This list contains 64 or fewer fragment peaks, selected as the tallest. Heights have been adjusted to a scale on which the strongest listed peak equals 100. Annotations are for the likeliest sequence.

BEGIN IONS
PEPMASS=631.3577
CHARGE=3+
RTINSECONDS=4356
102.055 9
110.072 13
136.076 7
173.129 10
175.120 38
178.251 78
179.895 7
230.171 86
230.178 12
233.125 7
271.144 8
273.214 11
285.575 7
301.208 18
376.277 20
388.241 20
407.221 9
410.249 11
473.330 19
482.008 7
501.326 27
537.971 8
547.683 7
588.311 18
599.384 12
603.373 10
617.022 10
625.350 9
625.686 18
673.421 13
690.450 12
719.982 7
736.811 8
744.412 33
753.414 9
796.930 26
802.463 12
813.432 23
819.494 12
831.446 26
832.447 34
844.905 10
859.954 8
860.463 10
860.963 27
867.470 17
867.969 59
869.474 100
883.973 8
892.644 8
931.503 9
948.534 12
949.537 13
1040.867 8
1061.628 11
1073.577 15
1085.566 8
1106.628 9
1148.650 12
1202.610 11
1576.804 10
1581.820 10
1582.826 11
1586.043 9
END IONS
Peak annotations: y1 = 175.120, y4 = 690.450, y5 = 819.494, y5++ = 410.249, y6 = 948.534, y7 = 1061.628, y8 = 1148.650, b1 = 301.208, b2 = 388.241, b3 = 501.326, b5 = 744.412, b6 = 831.446, b8 = 1073.577, b9 = 1202.610, y4-NH3 = 673.421, y5-NH3 = 802.463, y6-NH3 = 931.503, b6-H2O = 813.432, a1 = 273.214, a3 = 473.330, prec-H2O+++ = 625.350, prec-NH3+++ = 625.686, imm. E = 102.055, tag ion = 230.171, y6 isotope = 949.537
Suggested sequence: [TMT6plex]-ASLENSLEETK[TMT6plex]GR - 0.99
Molecular formula: C74[13C]8H140N20[15N]2O28; Share of listed intensity explained: 43%; Backbone bonds with an ion: 9 of 12; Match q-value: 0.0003; Neutral mass: 1891.051 Da

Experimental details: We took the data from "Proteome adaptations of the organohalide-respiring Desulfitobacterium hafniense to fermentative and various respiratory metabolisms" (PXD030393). Material from Desulfitobacterium hafniense DCB-2 was analysed. The digest was prepared with trypsin. Mass spectrometer: Orbitrap Fusion Lumos. Fragmentation method: HCD.